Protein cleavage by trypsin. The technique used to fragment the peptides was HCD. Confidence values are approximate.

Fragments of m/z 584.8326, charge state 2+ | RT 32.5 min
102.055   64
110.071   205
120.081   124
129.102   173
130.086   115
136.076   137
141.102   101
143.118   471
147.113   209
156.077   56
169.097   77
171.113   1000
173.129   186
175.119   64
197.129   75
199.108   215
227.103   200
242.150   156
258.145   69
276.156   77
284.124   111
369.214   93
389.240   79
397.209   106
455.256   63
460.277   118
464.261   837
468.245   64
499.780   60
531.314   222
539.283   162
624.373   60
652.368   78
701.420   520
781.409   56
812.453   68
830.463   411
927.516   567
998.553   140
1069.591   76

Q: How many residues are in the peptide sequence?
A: Number of residues: 12.

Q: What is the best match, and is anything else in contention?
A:
* VAAPEGIAALEK, almost certain

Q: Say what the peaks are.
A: 102.06 = E immonium, 129.10 = y1-18, 130.09 = y1-17, 141.10 = AP-28 internal, 143.12 = a2, 147.11 = y1, 169.10 = AP internal, 171.11 = b2, 199.11 = PE-28 internal, 227.10 = PE internal, 242.15 = b3, 258.15 = y2-18, 276.16 = y2, 284.12 = PEG internal, 389.24 = y3, 397.21 = PEGI internal, 455.26 = y9-18(2+), 460.28 = y4, 464.26 = y9(2+), 468.25 = b5, 499.78 = y10(2+), 531.31 = y5, 539.28 = PEGIAA internal, 701.42 = y7, 812.45 = y8-18, 830.46 = y8, 927.52 = y9, 998.55 = y10, 1069.59 = y11

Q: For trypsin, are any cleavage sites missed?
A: Missed cleavages: none.

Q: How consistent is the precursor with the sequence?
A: The m/z should be 584.8322 in theory, so the error is +0.6 ppm.

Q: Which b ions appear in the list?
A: b2, b3 and b5.